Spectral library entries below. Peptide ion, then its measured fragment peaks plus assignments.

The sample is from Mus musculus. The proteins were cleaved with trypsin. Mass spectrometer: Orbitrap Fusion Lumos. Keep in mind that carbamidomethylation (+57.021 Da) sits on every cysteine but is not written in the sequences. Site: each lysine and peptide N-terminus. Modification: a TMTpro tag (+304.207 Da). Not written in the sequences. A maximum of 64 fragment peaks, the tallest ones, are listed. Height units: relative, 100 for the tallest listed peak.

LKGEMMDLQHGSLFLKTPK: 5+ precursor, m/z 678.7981
101.07|11 [Q immonium]
104.05|6 [M immonium]
110.07|37 [H immonium]
230.17|16
274.69|31 [y2++]
305.22|10 [intact tag]
323.23|29
388.29|8
392.25|4
393.26|5
409.75|4
418.30|6 [b1+]
423.75|4
425.81|6 [b2++]
451.32|34 [y1+]
518.84|21 [b4++]
544.32|5
547.37|5
548.37|100 [y2+]
582.34|4
584.36|20 [b5++]
589.09|7
589.34|6
618.86|9
619.11|12
625.86|10
626.11|10
640.01|5
647.38|5
649.42|18 [y3+]
649.88|8 [b6++]
650.39|5
654.13|5
654.38|6
671.41|4
686.15|5
686.39|6
706.89|10
707.39|83 [b7++]
709.42|6
760.46|7
762.45|4
762.95|4
763.45|5
763.94|24 [b8++]
772.45|7
773.10|5
773.43|9
777.48|5
782.43|11
791.44|4
799.99|6
813.97|5
819.47|4
822.51|4
827.96|20 [b9++]
834.14|5
846.48|4
863.15|5
868.53|6
950.57|4
959.55|5
1257.67|6
1258.66|10
Probability: 90%